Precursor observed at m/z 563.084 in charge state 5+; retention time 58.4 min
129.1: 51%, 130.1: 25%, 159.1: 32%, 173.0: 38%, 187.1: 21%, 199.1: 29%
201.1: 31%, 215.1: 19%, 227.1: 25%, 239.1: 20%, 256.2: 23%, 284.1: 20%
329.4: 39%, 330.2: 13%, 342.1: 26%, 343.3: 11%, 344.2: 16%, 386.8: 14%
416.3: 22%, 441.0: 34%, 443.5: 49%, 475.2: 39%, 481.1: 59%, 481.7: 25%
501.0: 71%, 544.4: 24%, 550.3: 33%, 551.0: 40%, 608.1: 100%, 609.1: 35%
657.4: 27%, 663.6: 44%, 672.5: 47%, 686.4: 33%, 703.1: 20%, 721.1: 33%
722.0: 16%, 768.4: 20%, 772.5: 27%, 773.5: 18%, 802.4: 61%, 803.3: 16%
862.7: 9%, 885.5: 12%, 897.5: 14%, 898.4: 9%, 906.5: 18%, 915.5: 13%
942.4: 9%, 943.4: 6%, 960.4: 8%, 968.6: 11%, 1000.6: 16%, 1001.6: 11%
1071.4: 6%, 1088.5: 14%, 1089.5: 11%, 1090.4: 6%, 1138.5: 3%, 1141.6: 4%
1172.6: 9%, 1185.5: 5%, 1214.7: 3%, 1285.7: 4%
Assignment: WPPEDDVCKTEAPEDVDLDLKKLR
Estimated confidence: high, 99%
Molecular formula: C123H195N31O42S
Monoisotopic mass: 2810.3797 Da
Share of listed intensity explained: 50%
Bond coverage: 13 of 23
Organism: Mus musculus
Measured neutral mass: 2810.384 Da
Order taken from the database: W1-P2, P3-E4, D5-C8, K9-A12, K22-R24
Explained peaks:
159.1,immonium W
256.2,a(2)
284.1,b(2)
329.4,y(5) 2+
386.8,y(6) 2+
416.3,y(3)
443.5,y(7) 2+
481.1,y(12) 3+
501.0,y(8) 2+
544.4,y(4)
550.3,y(9) 2+
608.1,y(10) 2+
657.4,y(5)
672.5,y(11) 2+
686.4,b(12) 2+
721.1,y(12) 2+
768.4,y(20) 3+
772.5,y(6)
862.7,y(15)-H2O 2+
885.5,y(7)
897.5,b(16)-H2O 2+
906.5,b(16) 2+
942.4,b(8)
943.4,b(8) 13C
1000.6,y(8)
1001.6,y(8) 13C
1214.7,y(10)

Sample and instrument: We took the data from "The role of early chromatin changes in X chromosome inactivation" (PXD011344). Sample: Mus musculus. Sample conditions: strain: TX1072 female embryonic stem cell line or derived clone; material: embryonic stem cell nuclear extract; extract: anti-FLAG immunoprecipitation, on-bead digest. The proteins had been digested by trypsin. The measurements used Orbitrap Fusion as the mass spectrometer and HCD for fragmentation. MS2 resolution: low (0.5 m/z tolerance).